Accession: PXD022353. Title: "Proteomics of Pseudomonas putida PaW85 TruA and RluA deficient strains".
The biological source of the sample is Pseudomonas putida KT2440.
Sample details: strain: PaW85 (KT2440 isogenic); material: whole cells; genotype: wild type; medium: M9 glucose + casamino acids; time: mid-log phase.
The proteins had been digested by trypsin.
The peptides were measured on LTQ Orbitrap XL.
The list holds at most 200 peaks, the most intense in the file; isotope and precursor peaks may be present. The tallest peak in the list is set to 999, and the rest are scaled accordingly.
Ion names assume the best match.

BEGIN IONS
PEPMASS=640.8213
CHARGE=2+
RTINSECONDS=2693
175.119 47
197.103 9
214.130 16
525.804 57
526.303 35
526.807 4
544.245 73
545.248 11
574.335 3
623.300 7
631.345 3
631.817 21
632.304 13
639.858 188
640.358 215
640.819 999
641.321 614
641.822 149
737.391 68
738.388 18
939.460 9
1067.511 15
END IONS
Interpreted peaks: 175.12: y1 +R | 574.34: y5 | 737.39: y6 +Y | 939.46: y8 +SD | 1067.51: y9 +Q | 214.13: b2 +GR | 544.25: b5 +QSD | 197.10: b2-NH3 | 631.82: p-H2O++ | 632.30: p-NH3++ | 640.82: p++ | 545.25: b5 13C | 641.32: p++ 13C | 641.82: p++ 13C2 | 738.39: y6 13C
Interpretation: GRQSDYGTQLR (prob. 0.99)
Chemical formula: C52H85N19O19
Calculated mass: 1279.6269 Da
Error: +0.9 ppm
Backbone bonds with an ion: 5 of 10
Source protein: Small ribosomal subunit protein uS4 (rpsD, Q88QL2)
Residues: 46-56
Precursor neutral mass: 1279.628 Da